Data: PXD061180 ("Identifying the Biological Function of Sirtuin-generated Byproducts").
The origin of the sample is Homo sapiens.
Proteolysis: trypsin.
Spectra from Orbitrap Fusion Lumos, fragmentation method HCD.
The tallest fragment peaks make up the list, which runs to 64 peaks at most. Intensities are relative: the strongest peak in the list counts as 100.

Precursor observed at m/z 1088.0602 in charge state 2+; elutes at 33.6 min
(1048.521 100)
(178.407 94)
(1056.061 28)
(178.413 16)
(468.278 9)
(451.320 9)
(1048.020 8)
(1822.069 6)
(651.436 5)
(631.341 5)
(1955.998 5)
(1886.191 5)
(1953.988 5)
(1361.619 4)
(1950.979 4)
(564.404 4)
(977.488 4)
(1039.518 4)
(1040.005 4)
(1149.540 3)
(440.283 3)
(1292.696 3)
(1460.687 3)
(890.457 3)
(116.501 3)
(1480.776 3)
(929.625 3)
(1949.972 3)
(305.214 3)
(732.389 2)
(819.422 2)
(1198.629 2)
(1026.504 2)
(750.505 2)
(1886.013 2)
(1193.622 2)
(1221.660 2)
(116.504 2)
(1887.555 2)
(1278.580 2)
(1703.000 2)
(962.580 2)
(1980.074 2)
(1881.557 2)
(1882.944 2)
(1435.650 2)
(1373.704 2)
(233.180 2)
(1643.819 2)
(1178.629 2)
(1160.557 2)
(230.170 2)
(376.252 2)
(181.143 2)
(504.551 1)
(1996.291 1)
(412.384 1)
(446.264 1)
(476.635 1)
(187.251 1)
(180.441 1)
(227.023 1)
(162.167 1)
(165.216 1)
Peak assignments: y1 +K[+304.2071] = 451.320, y2 +L = 564.404, y3 +S = 651.436, y4 +V = 750.505, y8 = 1198.629, b1 +[+304.2071]-Y = 468.278, b2 +Y = 631.341, b3 +T = 732.389, b4 +S = 819.422, b5 +A = 890.457, b6 +S = 977.488, b8 +GD = 1149.540, b9 +E = 1278.580, y6-CH4SO = 962.580, y9-CH4SO = 1221.660, y10-CH4SO = 1292.696, y12-CH4SO = 1480.776, b10-CH4SO = 1361.619, b11-CH4SO = 1460.687, a1 = 440.283, p-CH4SO(2+) = 1056.061, whole tag = 305.214
Peptide: [+304.2071]-YYTSASGDEM[+15.9949]VSLK[+304.2071] (90%)
Modified residues: a TMTpro tag on the N-terminus, oxidation on M10 and a TMTpro tag on K14
Precursor error: -0.2 ppm
Share of listed intensity explained: 26%
Backbone bonds with an ion: 12 of 13
From protein: Heat shock protein HSP 90-alpha (HSP90AA1, P07900)
Location: 465-478
Stretches of unproven order: G7-D8